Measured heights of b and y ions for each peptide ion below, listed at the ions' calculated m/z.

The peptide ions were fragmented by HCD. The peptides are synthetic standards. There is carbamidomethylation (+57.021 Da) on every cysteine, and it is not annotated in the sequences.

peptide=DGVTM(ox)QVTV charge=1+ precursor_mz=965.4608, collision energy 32
173.056|0.03 = b2
219.134|0.15 = y2
272.124|0.32 = b3
373.172|0.57 = b4
446.261|0.16 = y4
520.207|0.67 = b5
593.296|0.09 = y5
648.266|1.00 = b6
747.334|0.41 = b7
848.382|0.08 = b8

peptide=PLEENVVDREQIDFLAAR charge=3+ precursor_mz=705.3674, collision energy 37
175.119|0.52 = y1
211.144|0.61 = b2
246.156|0.06 = y2
317.193|0.10 = y3
340.187|0.24 = b3
403.232|0.27 = y7^2
430.277|0.08 = y4
469.229|0.09 = b4
577.346|0.84 = y5
583.272|0.05 = b5
609.833|0.60 = y10^2
655.323|0.04 = b11^2
667.347|0.14 = y11^2
682.341|0.03 = b6
692.373|0.19 = y6
716.881|0.40 = y12^2
766.415|0.26 = y13^2
805.457|0.11 = y7
823.436|0.51 = y14^2
887.958|0.52 = y15^2
933.515|0.14 = y8
952.479|1.00 = y16^2
1009.021|0.66 = y17^2
1062.558|0.12 = y9

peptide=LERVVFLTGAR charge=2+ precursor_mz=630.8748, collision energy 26
175.119|0.56 = y1
243.134|0.41 = b2
303.178|0.06 = y3
399.235|0.39 = b3
404.225|0.08 = y4
509.811|1.00 = y9^2
517.309|0.10 = y5
574.333|0.22 = y10^2
597.372|0.07 = b5
664.378|0.31 = y6
763.446|0.26 = y7
857.524|0.17 = b7
862.515|0.55 = y8
958.572|0.20 = b8
1086.631|0.34 = b10